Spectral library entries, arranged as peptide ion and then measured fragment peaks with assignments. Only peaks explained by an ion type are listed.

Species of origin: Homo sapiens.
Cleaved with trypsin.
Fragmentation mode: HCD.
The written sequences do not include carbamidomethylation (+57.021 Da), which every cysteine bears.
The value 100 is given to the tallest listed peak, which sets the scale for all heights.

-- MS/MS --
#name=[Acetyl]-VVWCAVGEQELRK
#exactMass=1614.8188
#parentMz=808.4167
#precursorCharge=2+
#Mass;Height;label
114.091;51;a1
133.044;3;Imm-C(cam)
159.092;70;Imm-W
204.078;2;CA-CO internal
213.160;76;a2
223.144;11;b2-H2O
232.075;7;CA internal
241.155;51;b2
303.216;4;y2
319.122;7;WC-CO internal
347.118;12;WC internal
416.297;13;y3
418.155;12;WCA internal
427.235;14;b3
517.222;3;VWCA internal
587.265;6;b4
595.307;6;y10++
673.400;19;y5
679.830;6;y11-NH3++
688.340;5;y11++
802.443;10;y6
842.439;4;y7-NH3
859.464;78;y7
958.531;49;y8
1012.538;7;y9-NH3
1029.570;66;y9
1172.568;7;y10-NH3
1189.599;77;y10
1358.646;5;y11-NH3
1375.677;100;y11
1474.743;7;y12
Assignment confidence: 99%

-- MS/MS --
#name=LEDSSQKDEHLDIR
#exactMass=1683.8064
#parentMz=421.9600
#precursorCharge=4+
#Mass;Height;label
110.072;39;Imm-H
175.120;33;y1
215.139;30;a2
243.134;10;b2
288.204;100;y2
327.192;8;y5++
382.708;15;y6-H2O++
391.708;10;y6++
403.231;21;y3
443.226;14;y11+++
449.227;6;y7++
481.568;21;y12+++
513.278;9;y8++
516.316;26;y4
524.586;10;y13+++
568.791;7;y9-NH3++
620.818;6;y10++
621.321;7;y10++ isotope
653.377;6;y5
664.338;13;y11++
782.417;5;y6
Assignment confidence: 99%